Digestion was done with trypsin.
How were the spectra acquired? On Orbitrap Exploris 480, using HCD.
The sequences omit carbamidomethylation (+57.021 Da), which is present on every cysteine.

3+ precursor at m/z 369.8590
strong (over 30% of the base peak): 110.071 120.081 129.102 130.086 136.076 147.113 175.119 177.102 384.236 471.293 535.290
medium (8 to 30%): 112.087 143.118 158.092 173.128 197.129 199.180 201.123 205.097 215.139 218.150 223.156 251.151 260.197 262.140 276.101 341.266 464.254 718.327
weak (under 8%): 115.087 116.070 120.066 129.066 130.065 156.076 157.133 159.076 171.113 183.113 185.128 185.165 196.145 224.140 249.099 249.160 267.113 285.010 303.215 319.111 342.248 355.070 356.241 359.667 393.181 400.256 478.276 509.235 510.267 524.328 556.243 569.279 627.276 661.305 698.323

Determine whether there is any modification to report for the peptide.
No modifications to list.

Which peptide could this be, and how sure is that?
#1 RGIGPAYMDK | 99%

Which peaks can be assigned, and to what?
112.09 (imm R-NH3); 129.10 (y1-H2O); 130.09 (y1-NH3); 136.08 (imm Y); 147.11 (y1); 262.14 (y2); 356.24 (a4); 384.24 (b4); 393.18 (y3); 556.24 (y4); 627.28 (y5)

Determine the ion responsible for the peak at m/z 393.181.
It is y3 at m/z 393.181: the last 3 residues (MDK), charge 1+.